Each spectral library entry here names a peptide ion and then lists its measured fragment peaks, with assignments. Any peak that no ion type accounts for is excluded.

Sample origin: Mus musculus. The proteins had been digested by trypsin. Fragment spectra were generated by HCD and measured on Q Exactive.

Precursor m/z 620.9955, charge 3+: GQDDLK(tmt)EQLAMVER
158.093   9 a2
169.061   37 b2-NH3
175.119   46 y1
186.088   27 b2
201.124   10 internal DL-CO
229.119   9 internal DL
230.171   100 cleaved tag
284.088   11 b3-NH3
304.162   8 y2
403.231   9 y3
471.350   10 internal LK(tmt)
487.308   13 internal K(tmt)E
534.271   17 y4
563.289   8 b8-H2O²⁺
600.393   19 internal LK(tmt)E
605.308   45 y5
615.368   9 internal K(tmt)EQ
666.879   15 y9²⁺
701.406   8 internal DDLK(tmt)
718.392   20 y6
723.422   9 y10²⁺
829.423   8 y7-NH3
838.452   10 y12²⁺
846.454   8 y7
975.492   8 y8
Match probability: 99%